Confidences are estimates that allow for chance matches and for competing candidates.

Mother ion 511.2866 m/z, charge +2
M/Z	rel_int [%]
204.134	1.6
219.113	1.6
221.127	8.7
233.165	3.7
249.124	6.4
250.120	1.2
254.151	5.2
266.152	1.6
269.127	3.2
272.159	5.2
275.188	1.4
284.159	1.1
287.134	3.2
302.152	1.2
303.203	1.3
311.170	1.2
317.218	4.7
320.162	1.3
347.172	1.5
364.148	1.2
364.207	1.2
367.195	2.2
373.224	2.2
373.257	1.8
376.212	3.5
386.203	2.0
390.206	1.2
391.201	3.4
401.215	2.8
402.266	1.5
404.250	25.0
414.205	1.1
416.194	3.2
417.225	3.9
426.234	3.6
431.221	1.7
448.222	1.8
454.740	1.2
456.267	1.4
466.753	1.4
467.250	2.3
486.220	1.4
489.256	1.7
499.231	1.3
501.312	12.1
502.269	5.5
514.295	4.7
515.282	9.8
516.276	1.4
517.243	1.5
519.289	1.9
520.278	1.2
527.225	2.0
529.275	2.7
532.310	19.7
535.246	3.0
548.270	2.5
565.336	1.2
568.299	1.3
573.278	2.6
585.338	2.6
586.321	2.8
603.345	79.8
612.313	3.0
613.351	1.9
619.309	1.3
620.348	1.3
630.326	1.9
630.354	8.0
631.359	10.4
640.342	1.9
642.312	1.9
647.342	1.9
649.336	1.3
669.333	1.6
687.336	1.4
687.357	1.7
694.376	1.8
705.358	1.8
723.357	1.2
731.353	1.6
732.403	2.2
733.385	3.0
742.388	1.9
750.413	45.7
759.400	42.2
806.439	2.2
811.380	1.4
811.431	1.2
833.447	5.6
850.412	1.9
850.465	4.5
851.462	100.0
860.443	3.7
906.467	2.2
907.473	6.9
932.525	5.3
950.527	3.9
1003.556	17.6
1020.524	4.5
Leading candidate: AVTFAQSLGK (confidence 0.99)
Modifications: none
Intensity explained: 63%
Bond coverage: 8 of 9
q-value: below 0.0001
From protein: 3-hydroxybutyryl-CoA dehydrogenase (CCNA_00752, A0A0H3C7Q1)
Location: 168-177
Observed mass: 1020.559 Da
Ion assignments: 204.134: y2; 317.218: y3; 404.250: y4; 532.310: y5; 603.345: y6; 750.413: y7; 851.462: y8; 426.234: y8 2+; 950.527: y9; 272.159: b3; 705.358: b7; 514.295: y5-H2O; 515.282: y5-NH3; 585.338: y6-H2O; 586.321: y6-NH3; 732.403: y7-H2O; 733.385: y7-NH3; 367.195: y7-NH3 2+; 833.447: y8-H2O; 417.225: y8-H2O 2+; 932.525: y9-H2O; 467.250: y9-NH3 2+; 254.151: b3-H2O; 401.215: b4-H2O; 219.113: int(FA); 221.127: int(TF-CO); 249.124: int(TF); 287.134: int(AQS); 302.152: int(TFA-H2O); 320.162: int(TFA); 347.172: int(FAQ); 386.203: int(QSLG); 448.222: int(TFAQ)
Another precursor seems to contribute: LFEEGAVVR, charge 2, m/z 510.28; its peaks: 373.257: y3; 501.312: y5; 630.354: y6; 759.400: y7; 906.467: y8

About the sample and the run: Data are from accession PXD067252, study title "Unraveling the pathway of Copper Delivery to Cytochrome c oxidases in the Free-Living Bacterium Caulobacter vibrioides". The sample was obtained from Caulobacter vibrioides NA1000. Experimental condition: strain: NA1000; material: whole cells. The proteins had been digested by trypsin. Mass spectrometer: timsTOF Pro.